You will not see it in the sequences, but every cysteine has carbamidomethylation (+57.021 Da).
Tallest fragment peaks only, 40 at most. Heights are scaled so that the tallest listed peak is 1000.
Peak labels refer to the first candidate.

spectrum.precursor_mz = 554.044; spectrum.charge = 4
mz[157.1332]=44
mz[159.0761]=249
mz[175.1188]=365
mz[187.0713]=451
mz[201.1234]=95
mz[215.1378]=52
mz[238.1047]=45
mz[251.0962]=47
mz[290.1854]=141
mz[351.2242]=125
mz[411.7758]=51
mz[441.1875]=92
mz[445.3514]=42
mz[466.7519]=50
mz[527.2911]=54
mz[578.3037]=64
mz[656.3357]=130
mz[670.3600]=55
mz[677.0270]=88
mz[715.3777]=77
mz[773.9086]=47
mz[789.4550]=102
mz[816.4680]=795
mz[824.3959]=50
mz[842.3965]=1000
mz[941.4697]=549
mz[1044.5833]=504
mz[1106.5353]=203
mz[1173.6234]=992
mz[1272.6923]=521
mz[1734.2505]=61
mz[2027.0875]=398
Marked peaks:
- a2+, 159.08
- y1+, 175.12
- b2+, 187.07
- y6++, 351.22
- y10-H2O++, 578.30
- y7+, 816.47
- b8-H2O+, 824.40
- b8+, 842.40
- b9+, 941.47
- y9+, 1044.58
- y10+, 1173.62
- y11+, 1272.69
- y18+, 2027.09
Assignment: ADEVRVGDVVELDDRTGIVR [90%]
PTMs: none | Elemental formula: C92H157N29O34 | Precursor neutral mass: 2212.147 Da

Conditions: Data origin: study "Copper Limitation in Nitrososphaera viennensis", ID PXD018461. The biological material was derived from Nitrososphaera viennensis EN76. Sample conditions: strain: EN76; material: cells; treatment: copper limitation (TETA chelator); time: 13 days; extract: TRIzol protein extract. The proteins had been digested by trypsin. Instrument | Q Exactive Plus. Peaks come from MaxQuant's processed lists, in which most multiply charged fragments are given as 1+.